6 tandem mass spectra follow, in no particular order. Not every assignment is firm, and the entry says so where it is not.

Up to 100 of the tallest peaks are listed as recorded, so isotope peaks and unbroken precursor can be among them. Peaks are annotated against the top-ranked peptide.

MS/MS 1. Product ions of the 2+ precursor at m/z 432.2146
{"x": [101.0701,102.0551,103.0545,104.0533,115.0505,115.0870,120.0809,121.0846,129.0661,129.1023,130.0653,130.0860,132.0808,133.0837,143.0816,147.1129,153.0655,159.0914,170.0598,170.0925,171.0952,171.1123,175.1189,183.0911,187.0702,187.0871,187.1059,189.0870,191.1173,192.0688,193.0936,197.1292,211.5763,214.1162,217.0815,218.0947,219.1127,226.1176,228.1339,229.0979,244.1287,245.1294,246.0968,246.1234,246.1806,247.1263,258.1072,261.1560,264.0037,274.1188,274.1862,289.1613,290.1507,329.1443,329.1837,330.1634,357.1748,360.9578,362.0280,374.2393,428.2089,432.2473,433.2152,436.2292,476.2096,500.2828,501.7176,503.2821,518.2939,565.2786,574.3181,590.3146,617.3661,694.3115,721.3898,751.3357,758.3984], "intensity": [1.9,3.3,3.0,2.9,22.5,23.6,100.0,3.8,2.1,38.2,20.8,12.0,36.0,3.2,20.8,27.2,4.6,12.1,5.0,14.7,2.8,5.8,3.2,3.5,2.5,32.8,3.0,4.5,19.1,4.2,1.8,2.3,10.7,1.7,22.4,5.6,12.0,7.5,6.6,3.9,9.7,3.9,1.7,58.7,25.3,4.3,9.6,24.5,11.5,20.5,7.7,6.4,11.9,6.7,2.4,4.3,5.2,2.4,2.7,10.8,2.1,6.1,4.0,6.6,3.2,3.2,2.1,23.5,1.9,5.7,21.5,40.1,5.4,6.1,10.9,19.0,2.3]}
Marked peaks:
m/z 147.1129: y1
m/z 261.1560: y2
m/z 374.2393: y3
m/z 503.2821: y4
m/z 590.3146: y5
m/z 274.1188: b2
m/z 129.1023: y1-H2O
m/z 130.0860: y1-NH3
m/z 244.1287: y2-NH3
m/z 246.1234: a2
m/z 330.1634: int(SEL)
m/z 357.1748: int(ELN)
m/z 102.0551: imm E
m/z 159.0914: imm W
m/z 245.1294: y2-NH3 isotope
m/z 247.1263: a2 isotope
Possible identities: {"SWSELNK": "fairly confident, 85%", "something unlisted": "doubtful, 15%"}
Theoretical neutral mass: 862.4185 Da
Precursor error: -4.4 ppm
Bonds covered: 5 of 6
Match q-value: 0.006
Protein: Protein DltD (dltD, P39578)
Species: Bacillus subtilis
Precursor neutral mass: 862.415 Da

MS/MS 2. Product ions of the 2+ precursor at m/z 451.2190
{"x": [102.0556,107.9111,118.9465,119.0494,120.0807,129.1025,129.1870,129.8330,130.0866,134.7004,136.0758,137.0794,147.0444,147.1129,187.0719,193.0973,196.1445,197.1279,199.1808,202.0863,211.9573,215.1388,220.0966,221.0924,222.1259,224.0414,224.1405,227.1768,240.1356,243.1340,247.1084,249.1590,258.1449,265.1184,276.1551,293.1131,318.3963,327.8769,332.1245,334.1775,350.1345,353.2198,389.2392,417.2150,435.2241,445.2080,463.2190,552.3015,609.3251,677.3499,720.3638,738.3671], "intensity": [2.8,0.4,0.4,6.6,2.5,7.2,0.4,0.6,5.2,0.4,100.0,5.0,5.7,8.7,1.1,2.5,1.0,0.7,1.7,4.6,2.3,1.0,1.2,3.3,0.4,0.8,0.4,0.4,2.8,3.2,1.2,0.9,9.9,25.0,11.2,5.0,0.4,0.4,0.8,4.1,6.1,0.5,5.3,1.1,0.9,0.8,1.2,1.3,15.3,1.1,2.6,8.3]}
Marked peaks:
m/z 147.1129: y1
m/z 276.1551: y2
m/z 389.2392: y3
m/z 552.3015: y4
m/z 609.3251: y5
m/z 738.3671: y6
m/z 293.1131: b2
m/z 350.1345: b3
m/z 129.1025: y1-H2O
m/z 130.0866: y1-NH3
m/z 258.1449: y2-H2O
m/z 332.1245: b3-H2O
m/z 265.1184: a2
m/z 187.0719: int(EG)
m/z 193.0973: int(GY-CO)
m/z 215.1388: int(IE-CO)
m/z 221.0924: int(GY)
m/z 243.1340: int(IE)
m/z 334.1775: int(GYI)
m/z 463.2190: int(EGYI)
m/z 102.0556: imm E
m/z 136.0758: imm Y
m/z 137.0794: imm Y isotope
Possible identities: {"YEGYIEK": "fairly confident, 85%", "YEGLYEK": "doubtful, 10%"}
Different peptides fit this precursor.
Theoretical neutral mass: 900.4229 Da
Precursor error: +0.6 ppm
Bonds covered: 6 of 6
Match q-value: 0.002
Protein: tRNA uridine 5-carboxymethylaminomethyl modification enzyme MnmG (mnmG, P25812)
Species: Bacillus subtilis
Precursor neutral mass: 900.423 Da

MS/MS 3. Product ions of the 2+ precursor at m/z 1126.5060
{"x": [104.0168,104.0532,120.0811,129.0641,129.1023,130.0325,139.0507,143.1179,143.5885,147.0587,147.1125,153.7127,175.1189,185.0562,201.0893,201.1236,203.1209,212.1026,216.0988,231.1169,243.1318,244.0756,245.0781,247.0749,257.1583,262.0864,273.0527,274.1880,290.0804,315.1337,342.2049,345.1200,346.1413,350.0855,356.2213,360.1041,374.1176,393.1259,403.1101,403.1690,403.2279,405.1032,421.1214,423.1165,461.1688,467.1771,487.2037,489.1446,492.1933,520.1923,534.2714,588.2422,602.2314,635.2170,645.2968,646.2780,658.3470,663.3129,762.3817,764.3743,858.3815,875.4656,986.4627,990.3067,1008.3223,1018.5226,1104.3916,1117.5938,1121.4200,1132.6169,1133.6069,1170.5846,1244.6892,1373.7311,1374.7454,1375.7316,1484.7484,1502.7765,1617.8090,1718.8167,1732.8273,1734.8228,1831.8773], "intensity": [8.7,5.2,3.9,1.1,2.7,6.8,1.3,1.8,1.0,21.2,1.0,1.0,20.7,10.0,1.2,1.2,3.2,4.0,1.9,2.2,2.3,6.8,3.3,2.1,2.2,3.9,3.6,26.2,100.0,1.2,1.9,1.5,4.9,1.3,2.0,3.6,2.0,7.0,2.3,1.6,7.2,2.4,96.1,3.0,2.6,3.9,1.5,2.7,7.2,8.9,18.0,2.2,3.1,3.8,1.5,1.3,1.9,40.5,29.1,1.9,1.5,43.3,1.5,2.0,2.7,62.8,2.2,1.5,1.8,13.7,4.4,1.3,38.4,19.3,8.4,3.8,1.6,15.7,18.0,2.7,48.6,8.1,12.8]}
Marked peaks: nothing assigned
Possible identities: unidentified
Precursor neutral mass: 2250.997 Da

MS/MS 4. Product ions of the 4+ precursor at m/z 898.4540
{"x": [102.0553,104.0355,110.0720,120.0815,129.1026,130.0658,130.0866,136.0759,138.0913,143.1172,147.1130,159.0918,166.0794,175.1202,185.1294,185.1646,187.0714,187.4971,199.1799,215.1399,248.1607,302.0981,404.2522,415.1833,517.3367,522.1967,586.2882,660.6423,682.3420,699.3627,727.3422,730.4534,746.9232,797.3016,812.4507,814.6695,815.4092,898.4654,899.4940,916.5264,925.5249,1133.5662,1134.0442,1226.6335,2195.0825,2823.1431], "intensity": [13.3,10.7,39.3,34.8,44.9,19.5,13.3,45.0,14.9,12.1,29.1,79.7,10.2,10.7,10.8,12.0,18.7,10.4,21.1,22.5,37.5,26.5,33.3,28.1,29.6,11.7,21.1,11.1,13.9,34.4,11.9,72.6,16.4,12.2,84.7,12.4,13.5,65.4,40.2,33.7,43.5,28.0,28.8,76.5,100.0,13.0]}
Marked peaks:
m/z 147.1130: y1
m/z 248.1607: y2
m/z 404.2522: y4
m/z 517.3367: y5
m/z 730.4534: y8
m/z 916.5264: y9
m/z 2195.0825: y22
m/z 1133.5662: y23++
m/z 586.2882: b5
m/z 699.3627: b6
m/z 812.4507: b7
m/z 925.5249: b8
m/z 1226.6335: b11
m/z 129.1026: y1-H2O
m/z 130.0866: y1-NH3
m/z 682.3420: b6-NH3
m/z 187.0714: int(GE)
m/z 302.0981: int(GED)
m/z 415.1833: int(IGED)
m/z 102.0553: imm E
m/z 110.0720: imm H
m/z 159.0918: imm W
Possible identities: {"KDENVLLIGEDVAGGAAVDHLQDDEAWGGVLGVTK": "fairly confident, 90%"}
Theoretical neutral mass: 3589.7900 Da
Precursor error: -0.9 ppm
Bonds covered: 13 of 34
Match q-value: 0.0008
Protein: Acetoin:2,6-dichlorophenolindophenol oxidoreductase subunit beta (acoB, O34591)
Species: Bacillus subtilis
Precursor neutral mass: 3589.787 Da

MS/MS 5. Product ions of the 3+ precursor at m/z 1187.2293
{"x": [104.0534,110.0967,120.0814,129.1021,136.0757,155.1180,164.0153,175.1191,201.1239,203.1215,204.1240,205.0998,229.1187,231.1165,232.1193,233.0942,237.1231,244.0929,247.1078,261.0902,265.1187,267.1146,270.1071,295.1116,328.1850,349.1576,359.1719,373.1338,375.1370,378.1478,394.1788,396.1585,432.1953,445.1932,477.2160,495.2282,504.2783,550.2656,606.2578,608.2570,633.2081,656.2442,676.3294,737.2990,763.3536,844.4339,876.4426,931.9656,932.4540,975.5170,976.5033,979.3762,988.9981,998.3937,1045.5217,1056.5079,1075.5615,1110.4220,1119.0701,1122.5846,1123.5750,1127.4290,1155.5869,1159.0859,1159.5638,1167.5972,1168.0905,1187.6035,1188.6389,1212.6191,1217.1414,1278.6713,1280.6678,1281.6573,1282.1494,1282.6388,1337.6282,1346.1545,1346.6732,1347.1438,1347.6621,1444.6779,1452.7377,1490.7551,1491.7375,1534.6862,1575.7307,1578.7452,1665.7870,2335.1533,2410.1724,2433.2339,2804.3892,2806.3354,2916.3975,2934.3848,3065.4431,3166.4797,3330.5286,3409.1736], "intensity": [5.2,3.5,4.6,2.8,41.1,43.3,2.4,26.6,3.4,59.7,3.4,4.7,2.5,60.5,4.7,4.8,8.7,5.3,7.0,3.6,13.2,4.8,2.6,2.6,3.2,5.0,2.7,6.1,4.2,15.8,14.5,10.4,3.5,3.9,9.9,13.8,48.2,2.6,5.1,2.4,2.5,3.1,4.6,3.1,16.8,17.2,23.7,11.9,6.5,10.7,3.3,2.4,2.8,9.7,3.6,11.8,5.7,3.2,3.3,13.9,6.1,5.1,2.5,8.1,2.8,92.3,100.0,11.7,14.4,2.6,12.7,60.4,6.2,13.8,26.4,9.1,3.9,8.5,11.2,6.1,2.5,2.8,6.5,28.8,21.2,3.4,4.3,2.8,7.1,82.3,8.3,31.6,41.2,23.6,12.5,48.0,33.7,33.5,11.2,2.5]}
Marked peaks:
m/z 175.1191: y1
m/z 504.2783: y4
m/z 676.3294: y6
m/z 763.3536: y7
m/z 876.4426: y8
m/z 975.5170: y9
m/z 1122.5846: y10
m/z 1278.6713: y12
m/z 1490.7551: y14
m/z 931.9656: y17++
m/z 1045.5217: y19++
m/z 1119.0701: y20++
m/z 1167.5972: y21++
m/z 2433.2339: y22
m/z 1217.1414: y22++
m/z 1281.6573: y23++
m/z 1346.1545: y24++
m/z 2934.3848: y26
m/z 3065.4431: y27
m/z 3166.4797: y28
m/z 231.1165: b2
m/z 394.1788: b3
m/z 495.2282: b4
m/z 998.3937: b8
m/z 1127.4290: b9
m/z 1159.0859: y21-NH3++
m/z 1337.6282: y24-NH3++
m/z 2916.3975: y26-H2O
m/z 477.2160: b4-H2O
m/z 608.2570: b5-H2O
m/z 737.2990: b6-H2O
m/z 1110.4220: b9-NH3
m/z 203.1215: a2
m/z 201.1239: int(LS)
m/z 205.0998: int(TM-CO)
m/z 229.1187: int(EV)
m/z 233.0942: int(TM)
m/z 237.1231: int(YT-CO)
m/z 244.0929: int(EN)
m/z 247.1078: int(YT-H2O)
m/z 261.0902: int(ME)
m/z 265.1187: int(YT)
m/z 267.1146: int(MY-CO)
m/z 270.1071: int(PDG)
m/z 295.1116: int(MY)
m/z 359.1719: int(PFN)
m/z 373.1338: int(ENE)
m/z 378.1478: int(MYT-H2O)
m/z 396.1585: int(MYT)
m/z 445.1932: int(DSLE)
m/z 104.0534: imm M
m/z 120.0814: imm F
m/z 136.0757: imm Y
m/z 204.1240: a2 isotope
m/z 232.1193: b2 isotope
m/z 1168.0905: y21++ isotope
m/z 1282.1494: y23++ isotope
Possible identities: {"VMYTMENEEVPFNITRDPDGVFVLSGDSLER": "confident, 99%"}
Theoretical neutral mass: 3558.6647 Da
Precursor error: +0.4 ppm
Bonds covered: 20 of 30
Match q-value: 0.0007
Protein: GTPase Obg (obg, P20964)
Species: Bacillus subtilis
Precursor neutral mass: 3558.666 Da

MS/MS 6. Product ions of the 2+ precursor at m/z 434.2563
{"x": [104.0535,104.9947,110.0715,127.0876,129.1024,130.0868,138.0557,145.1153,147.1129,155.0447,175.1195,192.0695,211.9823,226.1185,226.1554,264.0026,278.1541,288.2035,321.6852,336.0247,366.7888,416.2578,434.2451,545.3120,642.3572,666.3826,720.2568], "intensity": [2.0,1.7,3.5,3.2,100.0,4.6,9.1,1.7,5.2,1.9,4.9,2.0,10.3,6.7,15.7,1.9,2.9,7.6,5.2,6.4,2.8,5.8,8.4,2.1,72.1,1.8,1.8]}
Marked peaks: nothing assigned
Possible identities: no peptide assigned
Precursor neutral mass: 866.498 Da

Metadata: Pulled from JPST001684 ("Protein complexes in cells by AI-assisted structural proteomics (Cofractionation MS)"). Sample from Bacillus subtilis subsp. subtilis str. 168. Cleaved with trypsin. MS/MS acquired on Q Exactive.